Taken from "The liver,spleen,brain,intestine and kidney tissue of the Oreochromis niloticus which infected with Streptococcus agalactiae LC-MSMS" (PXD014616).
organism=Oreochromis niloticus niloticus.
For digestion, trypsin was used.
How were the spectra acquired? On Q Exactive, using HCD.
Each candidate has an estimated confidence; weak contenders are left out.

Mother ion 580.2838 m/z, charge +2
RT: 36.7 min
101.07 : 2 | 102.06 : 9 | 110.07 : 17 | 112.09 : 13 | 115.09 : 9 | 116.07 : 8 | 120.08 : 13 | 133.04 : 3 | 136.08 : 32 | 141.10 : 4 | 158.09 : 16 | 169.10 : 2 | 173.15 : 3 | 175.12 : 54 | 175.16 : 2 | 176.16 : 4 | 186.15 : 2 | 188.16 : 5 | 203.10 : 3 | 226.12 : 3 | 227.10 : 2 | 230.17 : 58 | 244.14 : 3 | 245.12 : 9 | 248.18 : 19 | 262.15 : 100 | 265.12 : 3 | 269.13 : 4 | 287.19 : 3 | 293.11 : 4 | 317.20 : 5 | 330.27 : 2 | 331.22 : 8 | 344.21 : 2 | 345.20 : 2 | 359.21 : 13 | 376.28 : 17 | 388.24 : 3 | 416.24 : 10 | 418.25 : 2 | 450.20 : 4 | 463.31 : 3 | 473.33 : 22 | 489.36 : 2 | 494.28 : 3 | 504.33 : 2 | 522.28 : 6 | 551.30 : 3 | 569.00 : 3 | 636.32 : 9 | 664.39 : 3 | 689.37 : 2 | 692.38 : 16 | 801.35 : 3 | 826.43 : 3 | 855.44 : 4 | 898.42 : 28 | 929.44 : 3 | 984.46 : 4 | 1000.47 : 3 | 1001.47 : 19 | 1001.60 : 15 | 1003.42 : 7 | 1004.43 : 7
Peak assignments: y(1) at 175.12; y(2) at 262.15; y(6) at 801.35; b(1) at 359.21; b(2) at 522.28; b(3) at 636.32; b(5) at 898.42; y(1)-17 at 158.09; y(2)-18 at 244.14; y(2)-17 at 245.12; a(1) at 331.22; a(2) at 494.28; immonium E at 102.06; immonium R-17 at 112.09; immonium F at 120.08; immonium Y at 136.08; tag ion at 230.17
Putative IDs:
* (+229.16)-EYNFDSR	95%
Modified residues: a TMT 6/10/11-plex tag on the N-terminus; Chemical formula: C48[13C]4H75N12[15N]O17; Monoisotopic mass: 1158.5508 Da; Explained intensity: 59%; From protein: Clustered mitochondria protein homolog (CLUH, I3JN14); Location: 982-988